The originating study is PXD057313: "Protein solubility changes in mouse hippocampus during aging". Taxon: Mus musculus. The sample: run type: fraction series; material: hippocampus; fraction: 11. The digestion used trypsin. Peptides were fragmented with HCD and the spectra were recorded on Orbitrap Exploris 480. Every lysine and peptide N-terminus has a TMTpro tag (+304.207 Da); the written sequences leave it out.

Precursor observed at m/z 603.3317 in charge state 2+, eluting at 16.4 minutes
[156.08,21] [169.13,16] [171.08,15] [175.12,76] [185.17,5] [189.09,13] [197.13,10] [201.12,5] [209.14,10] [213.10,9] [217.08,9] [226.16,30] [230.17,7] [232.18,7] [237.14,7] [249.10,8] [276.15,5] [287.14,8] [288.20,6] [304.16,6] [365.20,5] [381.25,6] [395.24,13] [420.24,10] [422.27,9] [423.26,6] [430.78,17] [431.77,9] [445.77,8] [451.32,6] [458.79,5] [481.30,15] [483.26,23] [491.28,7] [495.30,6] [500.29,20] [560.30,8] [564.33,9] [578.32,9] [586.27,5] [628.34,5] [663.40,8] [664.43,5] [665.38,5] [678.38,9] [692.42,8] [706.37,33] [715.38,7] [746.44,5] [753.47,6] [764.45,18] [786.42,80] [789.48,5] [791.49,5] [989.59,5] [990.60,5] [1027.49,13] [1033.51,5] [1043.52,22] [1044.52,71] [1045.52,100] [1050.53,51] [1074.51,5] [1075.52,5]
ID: DASQPVER, probability 0.99
Chemical formula: C44[13C]7H85N13[15N]2O18 | Precursor error: +9.6 ppm | Cleavages seen: 6 of 7 | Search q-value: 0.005 | From protein: GATOR2 complex protein WDR24 (Wdr24, Q8CFJ9) | Protein's organism: Mus musculus | Observed mass: 1204.649 Da | Order not shown by the fragments: P5-V6
Assigned peaks:
ion	m/z
y1	175.12
y2	304.16
y4	500.29
y5	628.34
y6	715.38
y7	786.42
b1	420.24
b2	491.28
b3	578.32
b4	706.37
y2-NH3	287.14
y4-NH3	483.26
b3-H2O	560.30
a4	678.38